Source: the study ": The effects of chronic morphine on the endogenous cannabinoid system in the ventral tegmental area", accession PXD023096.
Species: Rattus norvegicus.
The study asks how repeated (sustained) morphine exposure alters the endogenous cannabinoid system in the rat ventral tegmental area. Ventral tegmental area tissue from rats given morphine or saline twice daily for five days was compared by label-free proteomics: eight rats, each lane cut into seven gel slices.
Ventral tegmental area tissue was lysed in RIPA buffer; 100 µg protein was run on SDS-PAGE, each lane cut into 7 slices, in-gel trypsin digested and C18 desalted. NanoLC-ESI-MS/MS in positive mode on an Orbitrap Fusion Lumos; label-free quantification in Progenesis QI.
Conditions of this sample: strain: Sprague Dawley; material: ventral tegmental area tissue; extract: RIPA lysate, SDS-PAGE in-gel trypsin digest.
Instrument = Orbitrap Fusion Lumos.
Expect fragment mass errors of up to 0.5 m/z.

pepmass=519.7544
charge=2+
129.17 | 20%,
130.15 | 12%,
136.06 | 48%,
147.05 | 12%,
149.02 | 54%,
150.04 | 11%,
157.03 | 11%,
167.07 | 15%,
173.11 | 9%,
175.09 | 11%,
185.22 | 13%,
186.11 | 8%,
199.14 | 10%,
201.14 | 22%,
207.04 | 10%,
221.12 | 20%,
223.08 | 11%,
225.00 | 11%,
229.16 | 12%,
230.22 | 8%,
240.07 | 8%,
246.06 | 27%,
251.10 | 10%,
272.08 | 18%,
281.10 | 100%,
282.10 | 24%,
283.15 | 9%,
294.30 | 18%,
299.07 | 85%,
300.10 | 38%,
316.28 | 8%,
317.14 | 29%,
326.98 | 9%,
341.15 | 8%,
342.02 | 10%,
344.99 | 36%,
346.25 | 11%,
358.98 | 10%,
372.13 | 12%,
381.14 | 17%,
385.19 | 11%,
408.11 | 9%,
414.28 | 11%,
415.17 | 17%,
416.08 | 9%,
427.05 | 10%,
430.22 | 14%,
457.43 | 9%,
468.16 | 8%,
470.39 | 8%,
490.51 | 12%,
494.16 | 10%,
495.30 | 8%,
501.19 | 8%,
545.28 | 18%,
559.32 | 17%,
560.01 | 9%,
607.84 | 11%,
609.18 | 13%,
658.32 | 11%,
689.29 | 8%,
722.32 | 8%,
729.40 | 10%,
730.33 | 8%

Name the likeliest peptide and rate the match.
MNALDLSM(+15.99)K (99%)

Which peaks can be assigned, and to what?
147.05 y1+, 381.14 y3+, 494.16 y4+, 722.32 y6+, 246.06 b2+, 317.14 b3+, 430.22 b4+, 545.28 b5+, 658.32 b6+, 299.07 b3-H2O+

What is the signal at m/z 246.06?
What appears at m/z 246.06 is b2+, namely the first 2 residues (MN), charge 1+.

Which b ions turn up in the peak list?
b2, b3, b4, b5 and b6.